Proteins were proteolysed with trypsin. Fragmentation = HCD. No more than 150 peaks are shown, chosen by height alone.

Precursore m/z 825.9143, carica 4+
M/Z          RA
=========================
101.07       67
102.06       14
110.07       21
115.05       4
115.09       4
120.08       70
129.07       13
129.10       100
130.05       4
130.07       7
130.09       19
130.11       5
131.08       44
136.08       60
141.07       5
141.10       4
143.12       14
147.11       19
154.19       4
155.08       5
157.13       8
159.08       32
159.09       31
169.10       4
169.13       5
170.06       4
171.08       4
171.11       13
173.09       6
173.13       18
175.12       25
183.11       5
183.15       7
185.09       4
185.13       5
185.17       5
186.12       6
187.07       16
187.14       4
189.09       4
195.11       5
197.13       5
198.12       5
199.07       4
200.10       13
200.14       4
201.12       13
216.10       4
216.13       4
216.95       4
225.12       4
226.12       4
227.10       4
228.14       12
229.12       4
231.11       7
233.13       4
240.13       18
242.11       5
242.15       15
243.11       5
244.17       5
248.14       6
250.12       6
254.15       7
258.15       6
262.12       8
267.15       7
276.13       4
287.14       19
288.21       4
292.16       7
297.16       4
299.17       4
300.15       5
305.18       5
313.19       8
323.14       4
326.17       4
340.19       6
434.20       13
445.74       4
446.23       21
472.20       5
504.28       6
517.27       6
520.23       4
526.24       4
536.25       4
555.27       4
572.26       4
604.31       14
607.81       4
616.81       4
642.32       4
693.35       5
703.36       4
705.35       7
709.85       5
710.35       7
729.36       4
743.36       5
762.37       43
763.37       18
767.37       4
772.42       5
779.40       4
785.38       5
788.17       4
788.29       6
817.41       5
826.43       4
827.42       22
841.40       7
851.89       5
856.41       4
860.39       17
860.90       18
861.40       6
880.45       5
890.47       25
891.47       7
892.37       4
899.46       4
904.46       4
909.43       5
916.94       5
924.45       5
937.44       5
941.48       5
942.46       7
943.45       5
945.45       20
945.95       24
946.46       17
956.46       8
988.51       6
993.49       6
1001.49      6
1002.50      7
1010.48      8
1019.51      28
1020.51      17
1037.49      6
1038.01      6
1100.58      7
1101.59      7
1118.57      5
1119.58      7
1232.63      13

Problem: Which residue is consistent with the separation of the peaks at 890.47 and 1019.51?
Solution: The separation is 129.04, consistent with glutamate (E) at residue mass 129.04.

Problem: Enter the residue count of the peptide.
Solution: 31 residues.

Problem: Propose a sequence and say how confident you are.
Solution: SAQFFNYKIQALGLGEDWNVEKGTSAGGGQK (near certain)

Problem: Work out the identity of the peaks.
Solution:
129.10: y1-18
120.08: imm(F)
101.07: imm(Q)
136.08: imm(Y)
131.08: a2
762.37: y9
159.08: b2
159.09: imm(W)
1019.51: y11
890.47: y10
945.95: y19^2+i
446.23: y5
945.45: y19^2
147.11: y1
287.14: b3
130.09: y1-17
860.90: y17^2+i
763.37: y9+i
860.39: y17^2
1020.51: y11+i
187.07: GE internal
242.15: IQ internal
143.12: LG-28 internal
604.31: y7
102.06: imm(E)
200.10: AQ internal
201.12: VE-28 internal
434.20: b4
129.07: AG internal
1232.63: y13
171.11: LG internal
228.14: GLG internal
157.13: AL-28 internal
262.12: FN internal
313.19: IQA internal
956.46: y27^3
1002.50: y11-17
705.35: y8
1101.59: y12-18+i
1100.58: y12-18
891.47: y10+i
292.16: YK internal
710.35: y14^2+i
1037.49: y21^2
517.27: y6
258.15: y2-17
993.49: y20-17^2
248.14: QF-28 internal
186.12: KG internal
861.40: y17^2+2i
1001.49: y11-18
243.11: GGQ internal
185.13: AL internal
851.89: y17-17^2
1118.57: y12
195.11: y4^2
709.85: y14^2
141.07: b2-18
916.94: y18^2
171.08: TS-18 internal
115.05: GG internal
616.81: y13^2
229.12: VE internal
445.74: y10^2
189.09: TS internal
607.81: y13-18^2
767.37: y15^2
216.10: SAG internal
276.13: QF internal

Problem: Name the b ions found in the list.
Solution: b2, b3 and b4.

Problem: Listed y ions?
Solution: y1, y4, y5, y6, y7, y8, y9, y10, y11, y12, y13, y14, y15, y17, y18, y19, y21 and y27.

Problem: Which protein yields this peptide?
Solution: Procollagen-lysine,2-oxoglutarate 5-dioxygenase 1 (PLOD1, Q02809), residues 47 to 77.

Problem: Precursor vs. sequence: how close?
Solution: Calculated m/z 825.9126 implies an error of +2.1 ppm.